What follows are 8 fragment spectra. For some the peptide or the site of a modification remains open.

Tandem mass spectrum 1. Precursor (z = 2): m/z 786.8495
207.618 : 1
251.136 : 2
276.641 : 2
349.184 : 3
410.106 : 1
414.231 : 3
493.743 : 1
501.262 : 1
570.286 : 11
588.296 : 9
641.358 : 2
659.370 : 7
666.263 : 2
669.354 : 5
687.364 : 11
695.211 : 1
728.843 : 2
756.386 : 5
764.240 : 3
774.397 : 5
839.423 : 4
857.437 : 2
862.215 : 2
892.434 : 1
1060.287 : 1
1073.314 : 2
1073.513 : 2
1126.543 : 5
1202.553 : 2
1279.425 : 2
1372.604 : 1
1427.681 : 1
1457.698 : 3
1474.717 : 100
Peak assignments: 349.18 = y3, 892.43 = y8, 1126.54 = b10-H3PO4
Sequences that fit:
#1 IS[Phospho]RDEVSLEDSSR (confidence 50%)
#2 ISRDEVS[Phospho]LEDSSR (confidence 5%)
Positional isomers that this scan does not fully resolve.

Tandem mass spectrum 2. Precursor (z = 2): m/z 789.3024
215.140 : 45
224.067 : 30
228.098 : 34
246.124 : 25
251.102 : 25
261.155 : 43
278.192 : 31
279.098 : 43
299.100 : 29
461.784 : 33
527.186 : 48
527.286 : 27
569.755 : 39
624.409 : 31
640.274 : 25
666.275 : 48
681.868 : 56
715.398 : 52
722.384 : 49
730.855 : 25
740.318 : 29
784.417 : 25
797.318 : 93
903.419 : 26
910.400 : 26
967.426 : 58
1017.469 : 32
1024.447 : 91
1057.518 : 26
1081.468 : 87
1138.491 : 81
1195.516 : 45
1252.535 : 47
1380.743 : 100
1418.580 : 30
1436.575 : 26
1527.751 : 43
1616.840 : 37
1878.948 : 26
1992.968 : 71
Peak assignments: 228.10 = b3-H3PO4, 261.16 = y2, 666.28 = y5, 740.32 = precursor-H3PO4^2, 797.32 = y6, 910.40 = y7, 967.43 = y8, 1017.47 = y10-CH4SO, 1024.45 = y9, 1081.47 = y10, 1138.49 = y11, 1195.52 = y12, 1252.54 = y13
Sequences that fit:
#1 AS[Phospho]SGGGGGGLMEEM[Oxidation]NK (confidence 65%)
#2 ASS[Phospho]GGGGGGLMEEM[Oxidation]NK (confidence 30%)
Positional isomers that this scan does not fully resolve.

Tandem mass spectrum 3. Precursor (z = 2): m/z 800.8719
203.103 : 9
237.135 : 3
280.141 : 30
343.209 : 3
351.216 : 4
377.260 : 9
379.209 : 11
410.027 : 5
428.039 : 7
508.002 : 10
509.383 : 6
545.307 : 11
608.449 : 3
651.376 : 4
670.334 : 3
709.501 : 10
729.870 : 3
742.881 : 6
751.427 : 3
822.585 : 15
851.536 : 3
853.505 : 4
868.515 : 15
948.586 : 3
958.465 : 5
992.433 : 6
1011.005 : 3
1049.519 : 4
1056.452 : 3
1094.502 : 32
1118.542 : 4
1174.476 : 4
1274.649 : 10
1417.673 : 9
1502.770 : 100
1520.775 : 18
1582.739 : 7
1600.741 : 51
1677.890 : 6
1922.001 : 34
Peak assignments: 343.21 = y3, 545.31 = y5, 958.47 = b8-H3PO4, 1049.52 = y9, 1056.45 = b8, 1118.54 = y10-H3PO4, 1274.65 = y11-H3PO4, 1600.74 = precursor
Sequences that fit:
#1 LDRS[Phospho]FLEDTTPAR (confidence 90%)

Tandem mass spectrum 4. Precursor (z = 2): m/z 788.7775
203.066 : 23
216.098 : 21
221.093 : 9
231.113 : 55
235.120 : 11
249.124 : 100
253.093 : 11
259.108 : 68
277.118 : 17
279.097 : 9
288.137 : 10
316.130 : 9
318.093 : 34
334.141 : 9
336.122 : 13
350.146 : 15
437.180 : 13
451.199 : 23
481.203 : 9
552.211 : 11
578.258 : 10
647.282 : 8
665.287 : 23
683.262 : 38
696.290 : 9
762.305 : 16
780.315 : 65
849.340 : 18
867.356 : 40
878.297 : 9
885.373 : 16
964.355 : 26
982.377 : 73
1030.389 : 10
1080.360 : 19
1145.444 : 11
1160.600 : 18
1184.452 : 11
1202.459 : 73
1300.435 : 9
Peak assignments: 203.07 = y2-H3PO4, 221.09 = int GY, 235.12 = int PH, 249.12 = a2, 253.09 = int HD, 259.11 = b2-H2O, 277.12 = b2, 279.10 = int YD, 316.13 = b3-H2O, 318.09 = y3-H3PO4, 334.14 = b3, 336.12 = int GYD, 350.15 = int PHD, 437.18 = int DSPH, 481.20 = int HDLD, 578.26 = int PHDLD, 683.26 = y6-H3PO4, 780.32 = y7-H3PO4, 867.36 = y8-H3PO4, 878.30 = y7, 982.38 = y9-H3PO4, 1030.39 = b9-H2O, 1080.36 = y9, 1145.44 = y10-H3PO4, 1202.46 = y11-H3PO4, 1300.44 = y11
Sequences that fit:
#1 EFGYDSPHDLDS[Phospho]D (confidence 95%)

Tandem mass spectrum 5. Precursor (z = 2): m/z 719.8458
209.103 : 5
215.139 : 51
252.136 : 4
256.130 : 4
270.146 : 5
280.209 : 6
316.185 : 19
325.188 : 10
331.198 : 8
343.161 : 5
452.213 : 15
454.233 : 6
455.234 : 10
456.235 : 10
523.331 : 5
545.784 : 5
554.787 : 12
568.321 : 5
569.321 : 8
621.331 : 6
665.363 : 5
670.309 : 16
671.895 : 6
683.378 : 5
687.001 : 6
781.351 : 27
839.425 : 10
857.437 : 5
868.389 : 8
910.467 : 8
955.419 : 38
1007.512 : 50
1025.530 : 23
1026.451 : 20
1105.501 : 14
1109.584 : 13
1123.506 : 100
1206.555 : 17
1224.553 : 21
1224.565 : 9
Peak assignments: 215.14 = b2, 252.14 = int TPA-H2O, 256.13 = int PAS, 270.15 = int TPA, 316.19 = b3, 331.20 = y3, 343.16 = int PASS, 683.38 = y7-H3PO4, 781.35 = y7, 857.44 = y9-H3PO4, 868.39 = y8, 955.42 = y9, 1025.53 = y11-H3PO4, 1026.45 = y10, 1105.50 = y11-H2O, 1123.51 = y11, 1224.55 = y12
Sequences that fit:
#1 TLTPASSPVSS[Phospho]PSK (confidence 80%)
#2 TLTPASSPVS[Phospho]SPSK (confidence 20%)
Positional isomers that this scan does not fully resolve.

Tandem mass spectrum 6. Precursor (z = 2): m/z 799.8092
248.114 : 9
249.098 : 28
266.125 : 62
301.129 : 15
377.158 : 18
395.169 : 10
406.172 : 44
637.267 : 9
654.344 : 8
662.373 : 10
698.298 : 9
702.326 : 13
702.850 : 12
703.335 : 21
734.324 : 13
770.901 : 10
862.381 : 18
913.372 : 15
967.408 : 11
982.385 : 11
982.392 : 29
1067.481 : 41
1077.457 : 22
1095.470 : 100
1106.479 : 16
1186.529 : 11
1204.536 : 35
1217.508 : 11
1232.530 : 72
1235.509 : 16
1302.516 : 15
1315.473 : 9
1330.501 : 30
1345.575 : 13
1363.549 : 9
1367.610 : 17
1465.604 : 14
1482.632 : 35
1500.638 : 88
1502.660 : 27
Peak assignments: 248.11 = b2-H2O, 249.10 = b2-NH3, 266.13 = b2, 301.13 = int HY, 377.16 = b3-H2O, 395.17 = b3, 406.17 = y3, 698.30 = b12-H3PO4^2, 702.33 = y6-H3PO4, 913.37 = b8, 982.39 = b9-H3PO4, 1095.47 = b10-H3PO4, 1106.48 = y10-H3PO4, 1232.53 = b11-H3PO4, 1235.51 = y11-H3PO4, 1302.52 = a11, 1315.47 = y11-H2O, 1330.50 = b11
Sequences that fit:
#1 HQESTTDNS[Phospho]LHYS (confidence 65%)
#2 HQESTT[Phospho]DNSLHYS (confidence 10%)
#3 HQEST[Phospho]TDNSLHYS (confidence 10%)
#4 HQES[Phospho]TTDNSLHYS (confidence 10%)
Positional isomers that this scan does not fully resolve.

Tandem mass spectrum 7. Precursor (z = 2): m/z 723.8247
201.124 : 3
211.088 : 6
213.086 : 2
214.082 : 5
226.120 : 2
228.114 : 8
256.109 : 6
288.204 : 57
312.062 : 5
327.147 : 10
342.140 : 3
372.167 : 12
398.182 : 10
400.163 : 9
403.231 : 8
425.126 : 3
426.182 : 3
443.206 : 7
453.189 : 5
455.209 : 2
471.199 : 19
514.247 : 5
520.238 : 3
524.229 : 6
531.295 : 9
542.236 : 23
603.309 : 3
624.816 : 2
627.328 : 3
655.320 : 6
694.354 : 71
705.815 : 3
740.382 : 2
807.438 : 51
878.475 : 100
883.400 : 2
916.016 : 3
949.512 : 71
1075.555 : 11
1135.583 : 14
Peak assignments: 214.08 = b3-H3PO4, 288.20 = y2, 312.06 = b3, 400.16 = b4-H3PO4, 403.23 = y3, 471.20 = b5-H3PO4, 520.24 = int IYQD, 531.30 = y4, 542.24 = b6-H3PO4, 603.31 = y10-NH3^2, 655.32 = b7-H3PO4, 694.35 = y5, 807.44 = y6, 878.48 = y7, 949.51 = y8, 1135.58 = y9
Sequences that fit:
#1 S[Phospho]GSWAAIYQDIR (confidence 65%)
#2 SGS[Phospho]WAAIYQDIR (confidence 35%)
Positional isomers that this scan does not fully resolve.

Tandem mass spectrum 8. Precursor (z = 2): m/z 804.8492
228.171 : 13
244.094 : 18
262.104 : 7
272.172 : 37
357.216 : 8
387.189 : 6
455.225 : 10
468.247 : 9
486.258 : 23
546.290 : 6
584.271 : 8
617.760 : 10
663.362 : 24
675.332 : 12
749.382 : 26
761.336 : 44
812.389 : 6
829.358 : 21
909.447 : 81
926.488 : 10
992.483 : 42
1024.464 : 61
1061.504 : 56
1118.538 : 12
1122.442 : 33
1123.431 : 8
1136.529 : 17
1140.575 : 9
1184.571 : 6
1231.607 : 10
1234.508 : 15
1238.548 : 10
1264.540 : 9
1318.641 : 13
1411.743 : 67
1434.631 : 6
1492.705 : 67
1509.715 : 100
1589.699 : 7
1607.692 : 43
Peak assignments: 244.09 = b3-H2O, 262.10 = b3, 455.23 = y7^2, 546.29 = y4, 617.76 = y10^2, 675.33 = y5, 761.34 = y13^2, 812.39 = y6, 909.45 = y7, 992.48 = y8-H3PO4, 1136.53 = y10-H3PO4, 1234.51 = y10, 1434.63 = y12
Sequences that fit:
#1 SSSLGST[Phospho]PHEELER (confidence 98%)

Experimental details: The sample derives from Homo sapiens. Cleavage enzyme: trypsin. Source instrument: Q Exactive HF-X. The software merged each recognised isotope cluster into one peak at charge 1.